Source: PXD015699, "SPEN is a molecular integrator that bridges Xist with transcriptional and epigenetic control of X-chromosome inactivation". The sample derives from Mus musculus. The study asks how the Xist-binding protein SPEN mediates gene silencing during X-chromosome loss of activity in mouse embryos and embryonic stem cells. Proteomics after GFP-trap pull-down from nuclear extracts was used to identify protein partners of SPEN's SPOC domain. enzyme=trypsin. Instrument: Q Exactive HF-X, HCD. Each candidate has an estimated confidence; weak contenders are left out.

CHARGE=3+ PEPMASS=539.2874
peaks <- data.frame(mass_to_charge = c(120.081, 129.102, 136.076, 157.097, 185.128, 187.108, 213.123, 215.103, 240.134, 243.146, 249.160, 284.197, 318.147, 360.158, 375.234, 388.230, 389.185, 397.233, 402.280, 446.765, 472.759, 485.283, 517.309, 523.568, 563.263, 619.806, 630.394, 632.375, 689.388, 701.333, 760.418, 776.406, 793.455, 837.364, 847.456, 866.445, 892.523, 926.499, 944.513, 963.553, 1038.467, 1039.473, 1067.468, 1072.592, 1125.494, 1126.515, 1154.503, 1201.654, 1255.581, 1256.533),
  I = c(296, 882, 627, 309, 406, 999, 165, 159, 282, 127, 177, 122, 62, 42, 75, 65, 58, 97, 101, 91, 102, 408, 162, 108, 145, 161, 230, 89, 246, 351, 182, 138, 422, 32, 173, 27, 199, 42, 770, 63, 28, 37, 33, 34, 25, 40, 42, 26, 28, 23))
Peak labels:
157.097: a(2)
318.147: SVM internal
360.158: VME internal
375.234: y(3)
389.185: MEK internal
472.759: y(10)²⁺
632.375: y(6)
689.388: y(7)
760.418: y(8)
847.456: y(9)
926.499: y(10)-H2O
944.513: y(10)
1072.592: y(11)
1201.654: y(12)
Top hit: PSVMEKPSAGSGILSR
Estimated probability: 0.99
Modified residues: none
Elemental formula: C68H118N20O23S
Calculated monoisotopic mass: 1614.8399 Da
Precursor error: +0.3 ppm
Bond coverage: 8 of 15
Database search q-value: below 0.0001
Protein match: REST corepressor 2 (Rcor2, Q8C796)
Species: Mus musculus
Precursor neutral mass: 1614.840 Da
Residues the ladder does not order: P1-M4, S11-I13, L14-R16
Probably mixed in: LAVYIDKVR/2 at m/z 538.83, with b(2) 185.128, b(3) 284.197, y(3) 402.280, y(4) 517.309, y(5) 630.394, y(6) 793.455, y(7) 892.523, y(8) 963.553